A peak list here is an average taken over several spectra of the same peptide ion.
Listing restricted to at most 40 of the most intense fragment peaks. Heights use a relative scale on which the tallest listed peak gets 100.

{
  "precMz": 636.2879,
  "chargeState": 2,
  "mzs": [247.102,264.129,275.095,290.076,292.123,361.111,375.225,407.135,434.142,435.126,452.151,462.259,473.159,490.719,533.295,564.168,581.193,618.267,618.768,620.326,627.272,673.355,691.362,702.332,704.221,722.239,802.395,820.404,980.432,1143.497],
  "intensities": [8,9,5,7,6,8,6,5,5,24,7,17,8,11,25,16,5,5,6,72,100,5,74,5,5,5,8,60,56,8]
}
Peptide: QYC[Carbamidomethyl]EASASLSR, probability 99%
Modifications: carbamidomethylation on C3; Elemental formula: C51H82N16O20S; Calculated mass: 1270.5612 Da; Bond coverage: 8 of 10; Order not shown by the fragments: L9-R11
What each peak is: 627.272 is prec-H2O++, 691.362 is y7+, 620.326 is y6+, 820.404 is y8+, 980.432 is y9+, 533.295 is y5+, 435.126 is b3-NH3+, 462.259 is y4+, 564.168 is b4-NH3+, 490.719 is y9++, 264.129 is a2+, 802.395 is y8-H2O+, 1143.497 is y10+, 361.111 is internal C[Carbamidomethyl]EA, 290.076 is internal C[Carbamidomethyl]E, 452.151 is b3+, 292.123 is b2+, 375.225 is y3+, 275.095 is b2-NH3+, 581.193 is b4+, 722.239 is b6-NH3+, 434.142 is b3-H2O+, 673.355 is y7-H2O+

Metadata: The sample material stems from Zea mays. Tandem mass spectra were obtained by CID.